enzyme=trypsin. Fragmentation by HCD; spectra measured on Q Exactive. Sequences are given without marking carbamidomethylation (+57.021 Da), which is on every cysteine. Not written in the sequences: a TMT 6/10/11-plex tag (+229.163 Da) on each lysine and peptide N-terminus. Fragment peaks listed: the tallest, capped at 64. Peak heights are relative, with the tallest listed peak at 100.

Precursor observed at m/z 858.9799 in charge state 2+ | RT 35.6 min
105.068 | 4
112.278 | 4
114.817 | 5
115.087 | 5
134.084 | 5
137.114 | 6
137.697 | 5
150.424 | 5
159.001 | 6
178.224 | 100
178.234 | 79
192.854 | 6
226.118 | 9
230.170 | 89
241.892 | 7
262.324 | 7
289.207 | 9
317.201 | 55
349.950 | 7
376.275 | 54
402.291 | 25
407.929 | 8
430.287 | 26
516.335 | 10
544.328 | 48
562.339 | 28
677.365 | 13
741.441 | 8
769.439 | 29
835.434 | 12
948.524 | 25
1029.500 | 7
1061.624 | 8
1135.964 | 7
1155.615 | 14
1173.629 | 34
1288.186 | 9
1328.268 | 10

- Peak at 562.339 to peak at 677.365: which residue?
  For a gap of 115.026, the match is aspartate (D), with residue mass 115.027.

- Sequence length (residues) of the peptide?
  A total of 12 residues.

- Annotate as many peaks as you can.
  {"PQ internal": 226.118, "tag ion": 230.170, "a1": 289.207, "b1": 317.201, "y1": 376.275, "a2": 402.291, "b2": 430.287, "a3": 516.335, "b3": 544.328, "y3": 562.339, "y4": 677.365, "a5": 741.441, "b5": 769.439, "y6": 835.434, "y7": 948.524, "b9": 1155.615, "y9": 1173.629}

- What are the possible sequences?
  SLNPQLGTDADK
P(correct): 99%

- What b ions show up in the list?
  b1, b2, b3, b5 and b9.

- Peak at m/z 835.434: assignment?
  The identity of the m/z 835.434 peak is y6: the last 6 residues (GTDADK), charge 1+.

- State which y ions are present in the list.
  y1, y3, y4, y6, y7 and y9.